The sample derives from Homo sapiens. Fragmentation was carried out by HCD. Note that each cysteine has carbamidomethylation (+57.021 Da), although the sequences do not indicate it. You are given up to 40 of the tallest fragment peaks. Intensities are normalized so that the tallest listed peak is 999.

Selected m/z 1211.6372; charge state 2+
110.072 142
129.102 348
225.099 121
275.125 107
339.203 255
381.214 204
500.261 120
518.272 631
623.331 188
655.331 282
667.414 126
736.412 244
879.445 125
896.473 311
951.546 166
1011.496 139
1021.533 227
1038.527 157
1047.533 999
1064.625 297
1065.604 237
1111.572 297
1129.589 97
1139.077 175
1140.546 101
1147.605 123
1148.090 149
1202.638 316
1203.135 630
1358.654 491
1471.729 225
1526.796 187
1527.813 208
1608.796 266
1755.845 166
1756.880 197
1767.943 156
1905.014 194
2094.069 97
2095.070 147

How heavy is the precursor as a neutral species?
2421.260 Da, where the mass equals 2 times (m/z − 1.00728).

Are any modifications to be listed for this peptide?
The answer is no.

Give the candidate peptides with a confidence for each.
SIKPLQFHIFAEDQLHHSFK
Estimated probability: 99%

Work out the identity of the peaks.
y3 = 381.214, y4 = 518.272, y5 = 655.331, y7 = 896.473, y8 = 1011.496, y9 = 1140.546, y11 = 1358.654, y12 = 1471.729, y13 = 1608.796, y14 = 1755.845, y17 = 2094.069, y17++ = 1047.533, y18++ = 1111.572, b6 = 667.414, b8 = 951.546, b9 = 1064.625, b13 = 1526.796, b15 = 1767.943, b16 = 1905.014, b17++ = 1021.533, y1-H2O = 129.102, y4-H2O = 500.261, y7-NH3 = 879.445, y17-H2O++ = 1038.527, b19-H2O++ = 1129.589, precursor-H2O++ = 1202.638, precursor-NH3++ = 1203.135, internal-HS = 225.099, internal-HH = 275.125, internal-PLQ = 339.203, internal-PLQFH = 623.331, internal-PLQFHI = 736.412, H immonium = 110.072, y17 M+1 = 2095.070

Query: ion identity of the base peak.
Assignment for m/z 1047.533: y17++, i.e. the last 17 residues (PLQFHIFAEDQLHHSFK), charge 2+.

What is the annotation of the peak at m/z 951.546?
The ion observed at m/z 951.546 is b8. It represents the first 8 residues (SIKPLQFH), charge 1+.

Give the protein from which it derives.
Glucoside xylosyltransferase 1 (GXYLT1, Q4G148), residues 141 to 160.

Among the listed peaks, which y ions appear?
y3, y4, y5, y7, y8, y9, y11, y12, y13, y14, y17 and y18.